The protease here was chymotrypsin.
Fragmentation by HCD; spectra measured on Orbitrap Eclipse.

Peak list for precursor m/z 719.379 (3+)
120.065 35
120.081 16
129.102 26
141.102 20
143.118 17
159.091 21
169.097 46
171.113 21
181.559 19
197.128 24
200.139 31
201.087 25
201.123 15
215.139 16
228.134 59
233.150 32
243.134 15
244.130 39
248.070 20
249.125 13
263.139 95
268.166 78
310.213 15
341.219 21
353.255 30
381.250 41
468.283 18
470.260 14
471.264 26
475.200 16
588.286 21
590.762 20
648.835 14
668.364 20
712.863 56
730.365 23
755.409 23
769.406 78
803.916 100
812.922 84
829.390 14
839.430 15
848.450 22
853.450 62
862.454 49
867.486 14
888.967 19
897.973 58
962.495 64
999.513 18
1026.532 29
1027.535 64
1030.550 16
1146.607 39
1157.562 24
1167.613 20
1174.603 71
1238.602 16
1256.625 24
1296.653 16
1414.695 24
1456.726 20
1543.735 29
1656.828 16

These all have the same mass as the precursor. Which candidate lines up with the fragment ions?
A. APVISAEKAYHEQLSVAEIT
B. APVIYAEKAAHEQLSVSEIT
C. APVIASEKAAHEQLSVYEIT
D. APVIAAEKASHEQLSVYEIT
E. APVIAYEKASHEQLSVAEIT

Answer: A
Matched b and y ion counts: 18 for A, 7 for B, 9 for C, 7 for D and 15 for E.

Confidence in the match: 99%
Assignments: y1 120.07; y2 233.15; b2 169.10; b3 268.17; b4 381.25; b5 468.28; b7 668.36; b9 867.49; b10 1030.55; b11 1167.61; b12 1296.65; b12^2 648.84; b13^2 712.86; b14^2 769.41; b15^2 812.92; b16^2 862.45; b17^2 897.97; b18^2 962.50; y2-H2O 215.14; b15-H2O^2 803.92; b16-H2O^2 853.45; b17-H2O^2 888.97; a2 141.10; a4 353.26; internal VA-CO 143.12; internal VA 171.11; internal PV 197.13; internal KA 200.14; internal AE 201.09; internal IS 201.12; internal EI 243.13; internal PVI 310.21